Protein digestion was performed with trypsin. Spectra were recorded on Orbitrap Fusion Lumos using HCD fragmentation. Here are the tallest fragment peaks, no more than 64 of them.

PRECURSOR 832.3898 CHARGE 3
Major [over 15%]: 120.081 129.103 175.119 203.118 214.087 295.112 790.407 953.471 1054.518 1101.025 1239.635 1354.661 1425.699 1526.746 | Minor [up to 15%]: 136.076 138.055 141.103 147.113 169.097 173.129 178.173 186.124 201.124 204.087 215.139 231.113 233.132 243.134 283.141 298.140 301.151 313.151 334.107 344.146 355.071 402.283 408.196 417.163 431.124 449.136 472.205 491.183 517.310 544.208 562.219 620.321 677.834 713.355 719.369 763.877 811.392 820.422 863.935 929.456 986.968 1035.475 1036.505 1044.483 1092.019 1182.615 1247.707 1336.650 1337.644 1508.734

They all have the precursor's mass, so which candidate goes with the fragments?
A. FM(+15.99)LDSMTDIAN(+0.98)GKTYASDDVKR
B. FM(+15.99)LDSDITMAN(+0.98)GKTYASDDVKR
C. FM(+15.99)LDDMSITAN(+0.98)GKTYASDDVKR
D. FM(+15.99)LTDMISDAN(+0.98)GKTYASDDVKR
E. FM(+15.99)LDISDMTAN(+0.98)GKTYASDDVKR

(C)

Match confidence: very high, 99%
Annotated peaks: 120.08 imm F | 136.08 imm Y | 173.13 int SI-CO | 175.12 y1 | 186.12 int GK | 201.12 int SI | 215.14 int IT | 231.11 b2-CH4SO | 295.11 b2 | 301.15 int N(+0.98)GK | 334.11 int DMS | 344.15 int LDD | 402.28 y3 | 408.20 b3 | 417.16 int SDDV | 449.14 int DDMS | 491.18 int M(+15.99)LDD | 517.31 y4 | 620.32 y11++ | 677.83 y12++ | 713.36 y13++ | 719.37 y6 | 763.88 y14++ | 790.41 y7 | 820.42 y15++ | 863.94 y16++ | 929.46 y17++ | 953.47 y8 | 986.97 y18++ | 1035.48 y19-H2O++ | 1036.51 y9-H2O | 1044.48 y19++ | 1054.52 y9 | 1092.02 y20-H2O++ | 1101.03 y20++ | 1182.62 y10 | 1239.64 y11 | 1336.65 y12-H2O | 1337.64 y12-NH3 | 1354.66 y12 | 1425.70 y13 | 1508.73 y14-H2O | 1526.75 y14